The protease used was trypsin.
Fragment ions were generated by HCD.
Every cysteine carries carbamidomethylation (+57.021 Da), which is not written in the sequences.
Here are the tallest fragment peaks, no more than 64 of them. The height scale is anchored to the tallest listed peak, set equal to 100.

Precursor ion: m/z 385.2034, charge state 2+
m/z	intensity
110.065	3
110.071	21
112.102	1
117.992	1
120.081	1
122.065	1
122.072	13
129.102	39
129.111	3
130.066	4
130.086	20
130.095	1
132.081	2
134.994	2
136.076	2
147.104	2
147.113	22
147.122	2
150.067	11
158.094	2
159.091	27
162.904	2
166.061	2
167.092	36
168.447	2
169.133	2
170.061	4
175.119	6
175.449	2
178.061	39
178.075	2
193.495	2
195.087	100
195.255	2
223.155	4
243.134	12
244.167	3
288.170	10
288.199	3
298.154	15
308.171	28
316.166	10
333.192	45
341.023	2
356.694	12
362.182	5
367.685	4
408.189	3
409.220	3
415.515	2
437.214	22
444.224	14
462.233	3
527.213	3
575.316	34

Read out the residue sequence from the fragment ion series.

A precursor at m/z 385.2034 with charge 2+ means a neutral mass of 768.392 Da.

y ions in order from the C-terminus, measured from water plus a proton (19.018):
y1 147.113: +128.095 = K
y2 333.192: +186.079 = W
y3 462.233: +129.041 = E
y4 575.316: +113.083 = L/I
Remainder from the last y ion to MH+: 194.08 = possibly G + H (order not shown)

Series: b; read from: N-terminus; start: a proton (1.007):
b2 195.087: +194.080 = possibly G + H (order not shown)
b3 308.171: +113.084 = L/I
b4 437.214: +129.043 = E
MH+ less water exceeds the last b ion by 314.17, corresponding to possibly K + W (order not shown)

The steps fix [194.080]LEWK, where a mass stands for residues that they leave open. L is written for L/I.

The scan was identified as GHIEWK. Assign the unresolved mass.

Gap 194.080 -> GH (194.080)
The whole peptide comes to 768.392 Da, against 768.392 measured.

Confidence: 0.98
Peaks accounted for: {"147.113": "y(1)+", "333.192": "y(2)+", "462.233": "y(3)+", "575.316": "y(4)+", "356.694": "y(5)++", "195.087": "b(2)+", "308.171": "b(3)+", "437.214": "b(4)+", "129.102": "y(1)-H2O+", "130.086": "y(1)-NH3+", "316.166": "y(2)-NH3+", "444.224": "y(3)-H2O+", "167.092": "a(2)+", "409.220": "a(4)+", "243.134": "internal IE", "110.071": "imm. H", "159.091": "imm. W"}